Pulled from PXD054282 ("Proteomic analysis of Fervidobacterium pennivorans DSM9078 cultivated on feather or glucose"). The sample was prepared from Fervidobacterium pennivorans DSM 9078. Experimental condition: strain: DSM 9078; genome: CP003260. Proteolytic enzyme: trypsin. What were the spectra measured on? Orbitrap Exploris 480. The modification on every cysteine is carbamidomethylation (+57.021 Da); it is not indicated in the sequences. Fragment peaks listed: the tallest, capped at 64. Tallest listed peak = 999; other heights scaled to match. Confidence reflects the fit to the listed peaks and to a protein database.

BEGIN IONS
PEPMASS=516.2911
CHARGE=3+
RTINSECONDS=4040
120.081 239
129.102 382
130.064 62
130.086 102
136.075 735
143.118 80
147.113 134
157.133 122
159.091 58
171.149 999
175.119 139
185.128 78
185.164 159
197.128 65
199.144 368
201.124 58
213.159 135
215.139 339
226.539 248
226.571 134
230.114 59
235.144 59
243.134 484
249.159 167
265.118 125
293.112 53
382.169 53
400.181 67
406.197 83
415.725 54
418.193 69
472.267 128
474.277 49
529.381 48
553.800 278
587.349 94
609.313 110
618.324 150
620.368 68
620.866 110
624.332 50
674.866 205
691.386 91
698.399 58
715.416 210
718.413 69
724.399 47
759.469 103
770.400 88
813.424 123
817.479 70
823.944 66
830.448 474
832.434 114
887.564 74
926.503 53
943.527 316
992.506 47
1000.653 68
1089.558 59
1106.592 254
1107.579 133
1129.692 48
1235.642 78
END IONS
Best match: VVLEYLDQLRGNK
ID confidence: 0.50
Close rivals: VVLEYLDQIRGNK, 0.50
Precursor neutral mass: 1545.851 Da
Identified fragments (top candidate): y1 at 147.113; y4 at 474.277; y6 at 715.416; y7 at 830.448; y7²⁺ at 415.725; y8 at 943.527; y8²⁺ at 472.267; y9 at 1106.592; y9²⁺ at 553.800; y10 at 1235.642; y10²⁺ at 618.324; y11²⁺ at 674.866; y12²⁺ at 724.399; b2 at 199.144; b7 at 832.434; y1-H2O at 129.102; y1-NH3 at 130.086; y6-NH3 at 698.399; y7-NH3 at 813.424; y8-NH3 at 926.503; y9-NH3 at 1089.558; y10-H2O²⁺ at 609.313; a2 at 171.149; internal VL-CO at 185.164; internal VL at 213.159; internal LE-CO at 215.139; internal LE at 243.134; internal EY-CO at 265.118; internal EY at 293.112; internal LEY at 406.197; immonium Y at 136.075